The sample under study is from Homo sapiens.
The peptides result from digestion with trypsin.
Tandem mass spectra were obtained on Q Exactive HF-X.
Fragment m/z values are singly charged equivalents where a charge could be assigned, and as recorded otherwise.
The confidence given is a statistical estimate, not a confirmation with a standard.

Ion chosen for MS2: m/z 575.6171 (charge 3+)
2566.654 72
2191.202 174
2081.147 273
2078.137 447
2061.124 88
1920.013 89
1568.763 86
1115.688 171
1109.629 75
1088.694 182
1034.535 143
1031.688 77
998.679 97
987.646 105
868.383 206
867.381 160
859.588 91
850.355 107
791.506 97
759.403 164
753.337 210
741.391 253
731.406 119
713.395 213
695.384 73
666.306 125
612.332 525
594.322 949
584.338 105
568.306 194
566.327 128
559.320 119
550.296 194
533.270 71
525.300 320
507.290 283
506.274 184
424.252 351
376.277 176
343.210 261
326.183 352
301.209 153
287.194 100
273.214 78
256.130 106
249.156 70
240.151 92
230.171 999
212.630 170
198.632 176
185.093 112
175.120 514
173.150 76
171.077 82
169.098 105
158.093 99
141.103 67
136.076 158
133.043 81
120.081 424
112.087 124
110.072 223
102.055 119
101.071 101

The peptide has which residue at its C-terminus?
Residue: arginine (R).

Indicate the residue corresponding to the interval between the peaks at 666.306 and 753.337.
It works out to 87.031, which fits serine (S) (residue mass 87.032).

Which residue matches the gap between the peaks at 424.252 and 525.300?
The peaks are 101.048 apart, matching threonine (T) with residue mass 101.048.

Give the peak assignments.
y1+ +R = 175.120, y3+ +PA = 343.210, y4+ +Y = 506.274, y5+ +C(+57.02) = 666.306, y6+ +S = 753.337, y7+ +N = 867.381, b1+ +(+229.16)-G = 287.194, b2+ +H = 424.252, b2++ = 212.630, b3+ +T = 525.300, b4+ +S = 612.332, b5+ +F = 759.403, y1-NH3+ = 158.093, y3-NH3+ = 326.183, y7-NH3+ = 850.355, b3-H2O+ = 507.290, b4-H2O+ = 594.322, b5-H2O+ = 741.391, a4+ = 584.338, a5+ = 731.406, internal-PA-CO = 141.103, internal-PA = 169.098, imm. H = 110.072, imm. R-NH3 = 112.087, imm. F = 120.081, imm. C(cam) = 133.043, imm. Y = 136.076, whole tag = 230.171

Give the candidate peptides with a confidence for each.
* (+229.16)-GHTSFVNSC(+57.02)YPAR	99%

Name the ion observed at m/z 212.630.
The peak at m/z 212.630 is the ion b2++, which here means the first 2 residues (GH), charge 2+.

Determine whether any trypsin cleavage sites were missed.
No, none.

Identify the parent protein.
U5 small nuclear ribonucleoprotein 40 kDa protein (SNRNP40, Q96DI7), residues 149 to 161.

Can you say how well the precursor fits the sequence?
Taking 575.6174 as the calculated m/z, the error equals -0.5 ppm.